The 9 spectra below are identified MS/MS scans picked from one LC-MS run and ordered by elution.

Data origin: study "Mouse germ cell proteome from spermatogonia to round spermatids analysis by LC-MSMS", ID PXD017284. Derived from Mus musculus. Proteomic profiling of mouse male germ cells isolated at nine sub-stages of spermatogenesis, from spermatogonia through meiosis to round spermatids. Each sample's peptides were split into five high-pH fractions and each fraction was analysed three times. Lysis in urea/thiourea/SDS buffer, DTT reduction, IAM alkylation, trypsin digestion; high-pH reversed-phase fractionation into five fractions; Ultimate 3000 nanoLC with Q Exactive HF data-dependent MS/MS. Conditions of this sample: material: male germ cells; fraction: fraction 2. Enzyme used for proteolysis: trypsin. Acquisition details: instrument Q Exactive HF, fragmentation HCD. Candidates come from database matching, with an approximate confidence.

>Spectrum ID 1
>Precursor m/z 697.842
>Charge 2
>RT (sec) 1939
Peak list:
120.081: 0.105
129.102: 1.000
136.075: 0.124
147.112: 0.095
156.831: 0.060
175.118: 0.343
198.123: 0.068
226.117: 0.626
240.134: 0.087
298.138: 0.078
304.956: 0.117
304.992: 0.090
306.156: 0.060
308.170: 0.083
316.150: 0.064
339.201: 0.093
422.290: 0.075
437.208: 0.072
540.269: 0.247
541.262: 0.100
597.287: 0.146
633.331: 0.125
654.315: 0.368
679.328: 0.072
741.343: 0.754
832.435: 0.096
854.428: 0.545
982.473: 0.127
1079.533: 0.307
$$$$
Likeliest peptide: LSDPQLSGPGHMR (secure, 99%)
Calculated monoisotopic mass: 1393.6772 Da
Source protein: Arginine-glutamic acid dipeptide repeats protein (Rere, Q80TZ9)
Residues: 1209-1221
Ions assigned:
| m/z | ion |
|---|---|
| 175.12 | y1 |
| 198.12 | internal PQ-CO |
| 226.12 | internal PQ |
| 298.14 | b3-H2O |
| 306.16 | y2 |
| 316.15 | b3 |
| 339.20 | internal PQL |
| 540.27 | y10²⁺ |
| 541.26 | b5 |
| 597.29 | y5 |
| 654.32 | y6 |
| 741.34 | y7 |
| 854.43 | y8 |
| 982.47 | y9 |
| 1079.53 | y10 |

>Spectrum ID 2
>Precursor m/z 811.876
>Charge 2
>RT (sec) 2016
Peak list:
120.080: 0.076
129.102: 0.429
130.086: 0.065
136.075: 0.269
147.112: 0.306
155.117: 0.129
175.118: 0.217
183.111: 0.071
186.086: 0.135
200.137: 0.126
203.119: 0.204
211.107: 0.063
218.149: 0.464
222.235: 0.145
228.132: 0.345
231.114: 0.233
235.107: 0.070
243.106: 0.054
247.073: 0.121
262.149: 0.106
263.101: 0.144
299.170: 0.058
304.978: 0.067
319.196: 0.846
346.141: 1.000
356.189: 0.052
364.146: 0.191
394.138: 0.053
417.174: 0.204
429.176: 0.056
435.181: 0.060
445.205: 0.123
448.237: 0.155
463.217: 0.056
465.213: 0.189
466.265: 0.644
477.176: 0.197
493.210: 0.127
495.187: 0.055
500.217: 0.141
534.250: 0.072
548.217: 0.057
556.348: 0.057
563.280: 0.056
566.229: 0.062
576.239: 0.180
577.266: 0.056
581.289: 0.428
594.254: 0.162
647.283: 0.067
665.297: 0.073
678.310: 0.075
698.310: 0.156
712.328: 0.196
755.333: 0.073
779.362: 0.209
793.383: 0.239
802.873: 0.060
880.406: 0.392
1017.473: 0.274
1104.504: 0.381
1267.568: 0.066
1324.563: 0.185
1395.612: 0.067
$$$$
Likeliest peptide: LNAGYSHTTTEWSR (secure, 99%)
Calculated monoisotopic mass: 1621.7485 Da
Source protein: WD repeat and HMG-box DNA-binding protein 1 (Wdhd1, P59328)
Residues: 833-846
Ions assigned:
| m/z | ion |
|---|---|
| 136.08 | Imm-Y |
| 175.12 | y1 |
| 200.14 | a2 |
| 211.11 | b2-NH3 |
| 228.13 | b2 |
| 243.11 | internal NAG |
| 262.15 | y2 |
| 299.17 | b3 |
| 356.19 | b4 |
| 417.17 | internal TEW |
| 448.24 | y3 |
| 577.27 | y4 |
| 678.31 | y5 |
| 698.31 | y12²⁺ |
| 755.33 | y13²⁺ |
| 779.36 | y6 |
| 802.87 | prec-H2O²⁺ |
| 880.41 | y7 |
| 1017.47 | y8 |
| 1104.50 | y9 |
| 1267.57 | y10 |
| 1324.56 | y11 |
| 1395.61 | y12 |

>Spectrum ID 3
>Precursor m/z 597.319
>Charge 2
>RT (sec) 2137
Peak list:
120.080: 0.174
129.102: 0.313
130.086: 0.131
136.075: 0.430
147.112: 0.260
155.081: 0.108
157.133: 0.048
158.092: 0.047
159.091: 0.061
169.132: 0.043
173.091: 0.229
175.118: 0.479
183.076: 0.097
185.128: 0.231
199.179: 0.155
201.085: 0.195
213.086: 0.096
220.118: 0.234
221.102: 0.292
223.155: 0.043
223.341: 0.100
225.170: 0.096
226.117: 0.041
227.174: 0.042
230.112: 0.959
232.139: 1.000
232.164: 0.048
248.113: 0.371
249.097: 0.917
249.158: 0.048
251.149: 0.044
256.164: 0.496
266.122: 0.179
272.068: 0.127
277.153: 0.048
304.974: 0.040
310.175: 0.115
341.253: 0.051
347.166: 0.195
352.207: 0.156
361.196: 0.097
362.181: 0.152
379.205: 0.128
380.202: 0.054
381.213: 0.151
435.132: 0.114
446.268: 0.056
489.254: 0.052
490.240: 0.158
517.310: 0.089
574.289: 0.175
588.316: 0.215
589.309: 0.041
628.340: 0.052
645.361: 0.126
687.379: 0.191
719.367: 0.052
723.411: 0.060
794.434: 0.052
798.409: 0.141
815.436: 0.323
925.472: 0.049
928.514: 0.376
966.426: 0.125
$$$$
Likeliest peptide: QHIQINLN(deam)GR (secure, 99%)
Calculated monoisotopic mass: 1192.6313 Da
Source protein: RNA N(6)-adenosine-methyltransferase METTL16 (Mettl16, Q9CQG2)
Residues: 32-41
Ions assigned:
| m/z | ion |
|---|---|
| 158.09 | y1-NH3 |
| 175.12 | y1 |
| 223.16 | internal HI-CO |
| 232.14 | y2 |
| 248.11 | b2-H2O |
| 249.10 | b2-NH3 |
| 251.15 | internal HI |
| 266.12 | b2 |
| 347.17 | y3 |
| 361.20 | b3-H2O |
| 362.18 | b3-NH3 |
| 379.21 | b3 |
| 489.25 | b4-H2O |
| 490.24 | b4-NH3 |
| 574.29 | y5 |
| 588.32 | prec-H2O²⁺ |
| 687.38 | y6 |
| 798.41 | y7-NH3 |
| 815.44 | y7 |
| 928.51 | y8 |

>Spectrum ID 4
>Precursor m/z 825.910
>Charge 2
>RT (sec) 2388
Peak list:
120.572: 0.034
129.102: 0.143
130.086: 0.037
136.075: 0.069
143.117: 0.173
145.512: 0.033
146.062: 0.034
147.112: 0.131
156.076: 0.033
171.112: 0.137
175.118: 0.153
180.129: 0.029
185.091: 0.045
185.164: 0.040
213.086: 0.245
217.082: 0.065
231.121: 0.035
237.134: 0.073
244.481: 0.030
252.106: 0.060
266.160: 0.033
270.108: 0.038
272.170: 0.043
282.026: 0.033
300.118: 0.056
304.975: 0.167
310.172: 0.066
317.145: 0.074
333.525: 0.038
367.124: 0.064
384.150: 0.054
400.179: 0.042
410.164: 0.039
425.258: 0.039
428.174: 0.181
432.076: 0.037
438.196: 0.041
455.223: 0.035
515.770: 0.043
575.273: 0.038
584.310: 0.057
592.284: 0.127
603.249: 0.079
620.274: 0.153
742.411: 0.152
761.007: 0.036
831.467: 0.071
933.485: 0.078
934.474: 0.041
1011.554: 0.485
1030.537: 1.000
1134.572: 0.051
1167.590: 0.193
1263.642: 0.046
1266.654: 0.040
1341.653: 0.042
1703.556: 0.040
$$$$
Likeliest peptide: NGPDVHPGANFIQQR isolated at M+1 (probable, 90%)
Calculated monoisotopic mass: 1648.8070 Da
Source protein: DNA-directed RNA polymerase subunit (Polr3a, B2RXC6)
Residues: 410-424
Ions assigned:
| m/z | ion |
|---|---|
| 175.12 | y1 |
| 270.11 | internal GPD |
| 367.12 | b4-NH3 |
| 384.15 | b4 |
| 515.77 | y9²⁺ |
| 592.28 | a6 |
| 603.25 | b6-NH3 |
| 620.27 | b6 |
| 933.49 | y8 |
| 1030.54 | y9 |
| 1167.59 | y10 |
| 1266.65 | y11 |

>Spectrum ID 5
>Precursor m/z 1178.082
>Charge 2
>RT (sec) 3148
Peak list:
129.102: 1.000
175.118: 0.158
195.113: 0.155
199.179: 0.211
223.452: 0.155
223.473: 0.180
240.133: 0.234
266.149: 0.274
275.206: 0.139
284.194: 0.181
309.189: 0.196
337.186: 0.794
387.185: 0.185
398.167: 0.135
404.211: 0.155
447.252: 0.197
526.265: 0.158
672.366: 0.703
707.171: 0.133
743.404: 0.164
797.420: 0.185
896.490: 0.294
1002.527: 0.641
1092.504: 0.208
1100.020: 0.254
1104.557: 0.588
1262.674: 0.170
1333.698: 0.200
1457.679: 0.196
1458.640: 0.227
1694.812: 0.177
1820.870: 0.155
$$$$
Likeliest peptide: LLGYNVHVLHDQTAQEMQEK isolated at M+2 (probable, 90%)
Calculated monoisotopic mass: 2352.1532 Da
Source protein: Caspase-2 (Casp2, P29594)
Residues: 235-254
Ions assigned:
| m/z | ion |
|---|---|
| 129.10 | y1-H2O |
| 199.18 | a2 |
| 284.19 | b3 |
| 387.19 | y3-NH3 |
| 404.21 | y3 |
| 447.25 | b4 |
| 797.42 | b7 |
| 896.49 | b8 |
| 1092.50 | y9 |
| 1457.68 | y12 |

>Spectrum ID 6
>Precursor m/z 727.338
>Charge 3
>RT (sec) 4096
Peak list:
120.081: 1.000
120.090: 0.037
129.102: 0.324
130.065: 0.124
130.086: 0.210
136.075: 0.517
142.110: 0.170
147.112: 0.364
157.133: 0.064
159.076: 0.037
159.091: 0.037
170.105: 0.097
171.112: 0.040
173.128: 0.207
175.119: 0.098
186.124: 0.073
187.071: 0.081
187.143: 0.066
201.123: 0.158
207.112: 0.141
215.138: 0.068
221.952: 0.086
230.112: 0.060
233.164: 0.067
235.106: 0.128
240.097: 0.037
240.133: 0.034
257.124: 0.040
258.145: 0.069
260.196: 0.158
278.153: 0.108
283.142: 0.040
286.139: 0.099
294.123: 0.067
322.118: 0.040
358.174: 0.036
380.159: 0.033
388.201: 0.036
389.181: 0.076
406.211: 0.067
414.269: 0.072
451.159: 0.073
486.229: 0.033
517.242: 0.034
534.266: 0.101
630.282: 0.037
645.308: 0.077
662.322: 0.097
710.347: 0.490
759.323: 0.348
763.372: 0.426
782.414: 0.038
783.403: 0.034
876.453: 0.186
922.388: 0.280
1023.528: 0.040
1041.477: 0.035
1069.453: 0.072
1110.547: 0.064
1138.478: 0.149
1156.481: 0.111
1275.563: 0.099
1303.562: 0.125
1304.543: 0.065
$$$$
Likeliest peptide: TRDQEEYFSFITQQQMK isolated at M+1 (secure, 99%)
Calculated monoisotopic mass: 2178.0052 Da
Ions assigned:
| m/z | ion |
|---|---|
| 120.08 | Imm-F |
| 129.10 | y1-H2O |
| 130.09 | y1-NH3 |
| 136.08 | Imm-Y |
| 147.11 | y1 |
| 187.14 | internal IT-CO |
| 207.11 | internal FS-CO |
| 215.14 | internal IT |
| 230.11 | internal TQ |
| 235.11 | internal FS |
| 257.12 | internal QQ |
| 278.15 | y2 |
| 380.16 | b6²⁺ |
| 388.20 | y3-H2O |
| 389.18 | y3-NH3 |
| 406.21 | y3 |
| 486.23 | internal TQQQ |
| 517.24 | y4-NH3 |
| 534.27 | y4 |
| 630.28 | b5 |
| 645.31 | y5-NH3 |
| 662.32 | y5 |
| 759.32 | b6 |
| 763.37 | y6 |
| 876.45 | y7 |
| 922.39 | b7 |
| 1023.53 | y8 |
| 1069.45 | b8 |
| 1110.55 | y9 |
| 1138.48 | b9-H2O |
| 1156.48 | b9 |
| 1275.56 | a10 |
| 1303.56 | b10 |

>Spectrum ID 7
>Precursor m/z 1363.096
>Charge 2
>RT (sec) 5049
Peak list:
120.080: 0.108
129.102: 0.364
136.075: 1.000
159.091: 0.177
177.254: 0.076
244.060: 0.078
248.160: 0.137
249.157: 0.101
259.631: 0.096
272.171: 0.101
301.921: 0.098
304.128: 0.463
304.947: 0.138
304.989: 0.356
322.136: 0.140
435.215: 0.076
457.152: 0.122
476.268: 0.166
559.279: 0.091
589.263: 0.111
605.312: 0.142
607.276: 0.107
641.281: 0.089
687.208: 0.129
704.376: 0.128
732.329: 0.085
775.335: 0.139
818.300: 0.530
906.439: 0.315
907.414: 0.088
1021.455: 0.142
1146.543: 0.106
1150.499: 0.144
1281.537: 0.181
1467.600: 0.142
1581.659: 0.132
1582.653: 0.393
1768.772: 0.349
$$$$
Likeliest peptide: GTYLGDWYSVNWMEDSDVEDLTK isolated at M+2 (probable, 90%); alternatively GTYLGDWYSVN(deam)WMEDSDVEDLTK isolated at M+1 (outside chance, 5%)
Either deamidation, or the instrument picked a heavier isotope.
Calculated monoisotopic mass: 2722.1745 Da
Source protein: Legumain (Lgmn, O89017)
Residues: 228-250
Ions assigned for the first candidate:
| m/z | ion |
|---|---|
| 129.10 | y1-H2O |
| 136.08 | Imm-Y |
| 159.09 | Imm-W |
| 248.16 | y2 |
| 304.13 | b3-H2O |
| 322.14 | b3 |
| 435.22 | b4 |
| 476.27 | y4 |
| 589.26 | b6-H2O |
| 605.31 | y5 |
| 607.28 | b6 |
| 641.28 | y11²⁺ |
| 704.38 | y6 |
| 775.34 | b7-H2O |
| 906.44 | y8 |
| 1021.46 | y9 |
| 1150.50 | y10 |
| 1281.54 | y11 |
| 1467.60 | y12 |
| 1581.66 | y13 |
| 1582.65 | y13 iso1 |

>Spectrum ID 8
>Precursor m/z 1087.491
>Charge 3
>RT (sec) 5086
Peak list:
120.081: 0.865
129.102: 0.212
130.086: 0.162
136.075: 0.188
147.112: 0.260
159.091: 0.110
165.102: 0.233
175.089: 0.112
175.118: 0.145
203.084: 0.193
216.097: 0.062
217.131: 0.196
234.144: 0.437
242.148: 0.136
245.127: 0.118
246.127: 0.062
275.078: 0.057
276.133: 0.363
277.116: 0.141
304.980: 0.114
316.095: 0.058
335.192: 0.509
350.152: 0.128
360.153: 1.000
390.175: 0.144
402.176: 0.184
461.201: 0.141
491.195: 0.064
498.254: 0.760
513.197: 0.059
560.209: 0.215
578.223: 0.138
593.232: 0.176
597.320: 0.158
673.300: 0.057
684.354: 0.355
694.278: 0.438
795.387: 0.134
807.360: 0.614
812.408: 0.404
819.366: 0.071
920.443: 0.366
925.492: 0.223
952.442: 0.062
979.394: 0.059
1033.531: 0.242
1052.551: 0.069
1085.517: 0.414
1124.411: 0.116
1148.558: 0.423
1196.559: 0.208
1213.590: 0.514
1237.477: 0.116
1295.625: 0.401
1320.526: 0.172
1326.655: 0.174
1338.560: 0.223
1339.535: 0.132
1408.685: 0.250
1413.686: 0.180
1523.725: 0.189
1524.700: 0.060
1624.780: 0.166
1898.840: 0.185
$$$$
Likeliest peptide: AMFESQGEDELTPFDM(ox)SIQC(cam)IQSVYTSK isolated at M+3 (probable, 85%); alternatively another sequence or form (outside chance, 15%)
Calculated monoisotopic mass: 3256.4250 Da
Source protein: X-ray repair cross-complementing protein 6 (Xrcc6, P23475)
Residues: 45-72
Ions assigned:
| m/z | ion |
|---|---|
| 120.08 | Imm-F |
| 129.10 | y1-H2O |
| 130.09 | y1-NH3 |
| 136.08 | Imm-Y |
| 147.11 | y1 |
| 159.09 | y3-H2O²⁺ |
| 175.09 | a2 |
| 203.08 | b2 |
| 216.10 | internal SQ |
| 217.13 | internal PF-CO |
| 234.14 | y2 |
| 242.15 | internal IQ |
| 245.13 | internal PF |
| 277.12 | internal FE |
| 335.19 | y3 |
| 350.15 | b3 |
| 360.15 | internal PFD |
| 402.18 | internal IQC(cam) |
| 461.20 | internal TPFD |
| 498.25 | y4 |
| 597.32 | y5 |
| 684.35 | y6 |
| 694.28 | b6 |
| 795.39 | y7-NH3 |
| 812.41 | y7 |
| 925.49 | y8 |
| 1085.52 | y9 |
| 1124.41 | b10 |
| 1196.56 | y10-NH3 |
| 1213.59 | y10 |
| 1237.48 | b11 |
| 1320.53 | b12-H2O |
| 1326.66 | y11 |
| 1338.56 | b12 |
| 1413.69 | y12 |

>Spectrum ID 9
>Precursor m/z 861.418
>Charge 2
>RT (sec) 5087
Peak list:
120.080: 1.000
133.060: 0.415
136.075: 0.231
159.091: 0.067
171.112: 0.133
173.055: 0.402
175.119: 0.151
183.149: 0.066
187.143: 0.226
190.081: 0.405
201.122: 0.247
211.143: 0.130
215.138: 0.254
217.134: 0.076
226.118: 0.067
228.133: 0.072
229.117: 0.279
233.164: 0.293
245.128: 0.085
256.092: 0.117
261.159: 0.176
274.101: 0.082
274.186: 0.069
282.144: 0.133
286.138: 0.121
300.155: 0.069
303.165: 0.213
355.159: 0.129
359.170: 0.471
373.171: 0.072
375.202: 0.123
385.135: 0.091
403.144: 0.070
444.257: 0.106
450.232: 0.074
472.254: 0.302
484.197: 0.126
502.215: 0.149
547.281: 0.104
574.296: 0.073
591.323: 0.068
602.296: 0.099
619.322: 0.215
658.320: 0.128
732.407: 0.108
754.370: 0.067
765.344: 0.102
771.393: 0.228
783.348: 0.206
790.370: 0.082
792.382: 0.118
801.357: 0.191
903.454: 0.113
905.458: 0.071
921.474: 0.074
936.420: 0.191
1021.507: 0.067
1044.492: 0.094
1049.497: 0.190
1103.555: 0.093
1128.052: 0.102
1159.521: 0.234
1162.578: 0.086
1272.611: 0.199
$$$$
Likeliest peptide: VEGSEPTTPFNLFIGN (secure, 99%)
Calculated monoisotopic mass: 1720.8308 Da
Source protein: Nucleolin (Ncl, P09405)
Residues: 300-315
Ions assigned:
| m/z | ion |
|---|---|
| 120.08 | Imm-F |
| 133.06 | y1 |
| 171.11 | internal IG |
| 173.06 | y2-NH3 |
| 190.08 | y2 |
| 201.12 | a2 |
| 217.13 | internal PF-CO |
| 228.13 | internal NL |
| 229.12 | b2 |
| 233.16 | internal LF-CO |
| 245.13 | internal PF |
| 256.09 | internal EGS-H2O |
| 261.16 | internal LF |
| 274.10 | internal EGS |
| 282.14 | internal PTT-H2O |
| 286.14 | b3 |
| 300.16 | internal PTT |
| 303.17 | y3 |
| 355.16 | b4-H2O |
| 359.17 | internal PFN |
| 373.17 | b4 |
| 375.20 | internal FNL |
| 403.14 | internal EGSE |
| 450.23 | y4 |
| 472.25 | internal PFNL |
| 484.20 | b5-H2O |
| 502.22 | b5 |
| 619.32 | internal PFNLF |
| 658.32 | internal PTTPFN |
| 732.41 | internal PFNLFI |
| 783.35 | b8-H2O |
| 801.36 | b8 |
| 921.47 | y8 |
| 1159.52 | b11 |
| 1272.61 | b12 |